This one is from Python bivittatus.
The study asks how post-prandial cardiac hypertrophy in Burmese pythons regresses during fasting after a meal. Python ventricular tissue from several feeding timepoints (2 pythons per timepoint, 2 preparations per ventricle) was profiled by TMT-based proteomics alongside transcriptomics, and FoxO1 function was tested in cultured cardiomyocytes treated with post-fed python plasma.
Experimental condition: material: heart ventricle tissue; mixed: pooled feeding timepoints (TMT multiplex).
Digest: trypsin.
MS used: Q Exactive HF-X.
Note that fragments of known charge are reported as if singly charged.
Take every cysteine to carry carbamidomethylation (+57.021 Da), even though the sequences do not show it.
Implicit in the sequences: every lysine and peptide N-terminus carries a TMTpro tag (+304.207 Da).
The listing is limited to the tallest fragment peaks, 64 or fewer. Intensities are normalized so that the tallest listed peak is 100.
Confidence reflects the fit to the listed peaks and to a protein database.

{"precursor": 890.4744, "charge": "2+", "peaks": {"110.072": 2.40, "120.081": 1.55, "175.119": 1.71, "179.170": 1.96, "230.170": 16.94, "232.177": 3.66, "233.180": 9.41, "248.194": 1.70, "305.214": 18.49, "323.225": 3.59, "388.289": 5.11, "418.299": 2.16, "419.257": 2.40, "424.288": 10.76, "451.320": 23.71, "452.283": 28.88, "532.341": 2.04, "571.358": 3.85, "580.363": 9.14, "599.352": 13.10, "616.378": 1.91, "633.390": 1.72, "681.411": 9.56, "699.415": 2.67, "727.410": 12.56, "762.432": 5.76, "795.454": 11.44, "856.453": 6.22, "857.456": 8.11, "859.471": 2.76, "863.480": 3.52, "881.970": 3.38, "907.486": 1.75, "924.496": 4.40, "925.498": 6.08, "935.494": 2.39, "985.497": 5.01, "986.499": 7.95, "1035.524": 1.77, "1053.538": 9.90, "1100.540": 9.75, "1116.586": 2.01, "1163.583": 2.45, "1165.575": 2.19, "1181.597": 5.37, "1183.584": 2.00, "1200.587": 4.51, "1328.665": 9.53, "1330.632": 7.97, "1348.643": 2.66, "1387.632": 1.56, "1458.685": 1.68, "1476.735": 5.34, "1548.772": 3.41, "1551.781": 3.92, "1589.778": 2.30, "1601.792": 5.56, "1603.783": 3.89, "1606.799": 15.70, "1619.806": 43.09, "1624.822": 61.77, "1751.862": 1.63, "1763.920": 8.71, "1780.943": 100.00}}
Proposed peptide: FFQEENTEK - 99%
Modifications: only the fixed ones | Calculated mass: 1778.9336 Da | Error: +0.4 ppm | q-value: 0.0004 | Protein's organism: Python bivittatus | Order not shown by the fragments: none
What each peak is: 120.081: imm(F) | 305.214: intact tag | 424.288: a1 | 451.320: y1 | 452.283: b1 | 571.358: a2 | 580.363: y2 | 599.352: b2 | 681.411: y3 | 699.415: a3 | 727.410: b3 | 795.454: y4 | 856.453: b4 | 924.496: y5 | 985.497: b5 | 1035.524: y6-H2O | 1053.538: y6 | 1163.583: y7-H2O | 1181.597: y7 | 1200.587: b7 | 1328.665: y8